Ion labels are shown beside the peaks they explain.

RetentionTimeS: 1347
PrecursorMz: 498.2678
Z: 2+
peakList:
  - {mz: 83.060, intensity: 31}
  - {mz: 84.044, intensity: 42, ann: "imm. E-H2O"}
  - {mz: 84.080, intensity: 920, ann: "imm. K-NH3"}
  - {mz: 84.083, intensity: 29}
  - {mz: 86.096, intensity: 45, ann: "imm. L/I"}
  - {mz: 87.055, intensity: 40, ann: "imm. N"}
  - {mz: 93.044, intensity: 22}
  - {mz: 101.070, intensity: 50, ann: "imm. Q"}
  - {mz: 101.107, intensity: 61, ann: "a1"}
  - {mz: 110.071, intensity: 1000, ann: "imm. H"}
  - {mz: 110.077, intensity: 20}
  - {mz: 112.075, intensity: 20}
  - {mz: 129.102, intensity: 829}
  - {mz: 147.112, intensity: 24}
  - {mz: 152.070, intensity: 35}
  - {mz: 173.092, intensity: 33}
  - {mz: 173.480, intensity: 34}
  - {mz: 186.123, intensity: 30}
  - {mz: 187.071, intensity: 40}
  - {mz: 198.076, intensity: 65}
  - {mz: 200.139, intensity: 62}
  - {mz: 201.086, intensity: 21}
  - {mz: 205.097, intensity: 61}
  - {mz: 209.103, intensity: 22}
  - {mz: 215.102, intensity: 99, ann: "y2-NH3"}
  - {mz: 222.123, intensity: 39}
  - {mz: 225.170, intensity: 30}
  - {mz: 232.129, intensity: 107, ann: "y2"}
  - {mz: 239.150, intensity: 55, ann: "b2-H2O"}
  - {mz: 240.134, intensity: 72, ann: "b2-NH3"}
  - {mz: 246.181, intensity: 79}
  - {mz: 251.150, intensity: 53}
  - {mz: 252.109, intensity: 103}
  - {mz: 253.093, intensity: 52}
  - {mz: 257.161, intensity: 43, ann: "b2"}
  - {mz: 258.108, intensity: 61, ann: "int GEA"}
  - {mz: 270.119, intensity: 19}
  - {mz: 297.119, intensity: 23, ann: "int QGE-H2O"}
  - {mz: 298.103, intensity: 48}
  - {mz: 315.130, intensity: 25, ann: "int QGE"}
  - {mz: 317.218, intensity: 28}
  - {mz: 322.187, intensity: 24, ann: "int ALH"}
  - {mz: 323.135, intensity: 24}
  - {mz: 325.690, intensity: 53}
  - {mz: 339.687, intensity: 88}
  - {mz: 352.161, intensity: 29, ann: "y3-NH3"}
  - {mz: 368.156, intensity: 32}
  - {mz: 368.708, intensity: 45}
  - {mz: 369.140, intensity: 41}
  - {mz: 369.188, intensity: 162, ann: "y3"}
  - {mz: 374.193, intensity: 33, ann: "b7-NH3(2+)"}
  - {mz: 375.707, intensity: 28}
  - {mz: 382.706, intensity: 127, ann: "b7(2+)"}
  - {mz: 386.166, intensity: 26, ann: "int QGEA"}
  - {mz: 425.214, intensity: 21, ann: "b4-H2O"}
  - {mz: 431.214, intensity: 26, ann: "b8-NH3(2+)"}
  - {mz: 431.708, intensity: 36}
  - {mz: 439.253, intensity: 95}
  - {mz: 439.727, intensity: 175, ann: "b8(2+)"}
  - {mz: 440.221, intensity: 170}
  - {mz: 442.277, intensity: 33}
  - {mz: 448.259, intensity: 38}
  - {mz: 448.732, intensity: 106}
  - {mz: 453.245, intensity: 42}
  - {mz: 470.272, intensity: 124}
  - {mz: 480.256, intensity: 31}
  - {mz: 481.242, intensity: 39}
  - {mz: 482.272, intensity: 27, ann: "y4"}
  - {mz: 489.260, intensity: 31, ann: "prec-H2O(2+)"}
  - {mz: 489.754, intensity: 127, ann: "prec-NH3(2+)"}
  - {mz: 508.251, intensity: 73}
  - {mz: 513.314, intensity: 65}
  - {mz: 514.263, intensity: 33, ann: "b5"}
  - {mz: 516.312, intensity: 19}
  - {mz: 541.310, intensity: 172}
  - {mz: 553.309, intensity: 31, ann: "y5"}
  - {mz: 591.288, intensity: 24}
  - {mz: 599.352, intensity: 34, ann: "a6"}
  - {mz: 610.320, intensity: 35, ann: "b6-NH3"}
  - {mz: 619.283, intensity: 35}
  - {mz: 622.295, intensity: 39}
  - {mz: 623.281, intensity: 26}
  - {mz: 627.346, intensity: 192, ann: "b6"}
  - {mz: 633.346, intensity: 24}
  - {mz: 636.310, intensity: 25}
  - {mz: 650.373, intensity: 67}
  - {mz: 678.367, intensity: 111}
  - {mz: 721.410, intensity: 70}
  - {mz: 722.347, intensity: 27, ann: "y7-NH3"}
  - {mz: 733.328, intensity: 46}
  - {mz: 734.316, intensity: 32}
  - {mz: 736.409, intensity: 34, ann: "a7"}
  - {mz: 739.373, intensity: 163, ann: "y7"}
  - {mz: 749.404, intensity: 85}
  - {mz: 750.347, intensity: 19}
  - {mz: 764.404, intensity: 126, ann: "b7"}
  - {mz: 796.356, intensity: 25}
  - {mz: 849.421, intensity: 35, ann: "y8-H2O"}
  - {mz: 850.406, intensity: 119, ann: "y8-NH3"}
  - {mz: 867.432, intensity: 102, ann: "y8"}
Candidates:
- KQGEALHNV (prob. 99%)
Formula: C42H70N14O14 | Precursor mass error: +1.5 ppm | Intensity explained: 53% | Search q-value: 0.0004 | Source protein: Anoctamin-8 (ANO8, Q9HCE9) | Measured neutral mass: 994.521 Da | Residues whose order the peaks leave open: G3-E4
Another precursor seems to contribute: RLAEAHAKV, charge 2, m/z 497.79; its peaks: y2 246.181, y3 317.218, b4 470.272, b5 541.310, b6 678.367, b7 749.404

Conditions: The sample was sourced from Homo sapiens. Recorded for this sample: run type: fraction series; strain: SK-N-MC expressing HLA-A*02:01; material: cells; health: Ewing sarcoma; treatment: interferon gamma; dose: 100 IU/mL; time: 24 h; extract: HLA class I peptides (bb7.2 immunoprecipitation); fraction: 10. Digestion protocol: none (no protease). The spectra come from Orbitrap Fusion, and fragmentation was by HCD.